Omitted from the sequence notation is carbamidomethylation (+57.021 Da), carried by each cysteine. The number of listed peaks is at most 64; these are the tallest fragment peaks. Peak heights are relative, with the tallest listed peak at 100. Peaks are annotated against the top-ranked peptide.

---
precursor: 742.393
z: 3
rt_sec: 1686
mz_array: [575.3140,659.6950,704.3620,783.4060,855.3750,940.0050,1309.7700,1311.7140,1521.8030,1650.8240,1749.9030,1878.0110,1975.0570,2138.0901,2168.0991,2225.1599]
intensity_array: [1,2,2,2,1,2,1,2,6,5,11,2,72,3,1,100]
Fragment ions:
y6	783.4060
y13	1521.8030
y14 +E	1650.8240
y15 +V	1749.9030
y16 +K	1878.0110
y17 +P	1975.0570
y18 +Y	2138.0901
b5	575.3140
b6 +E	704.3620
Sequence: SYPKVEPDSQIVVPERPER
Confidence in the match: fairly confident, 90%
Chemical formula: C98H157N27O32
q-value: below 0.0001
Organism: Flavobacterium johnsoniae
Measured neutral mass: 2224.157 Da
Order not fixed by the main ion series: P7-V13, P14-R19

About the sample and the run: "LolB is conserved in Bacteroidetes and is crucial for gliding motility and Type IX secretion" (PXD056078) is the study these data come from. This one is from Flavobacterium johnsoniae. Protein cleavage by trypsin. Instrument used: timsTOF Pro.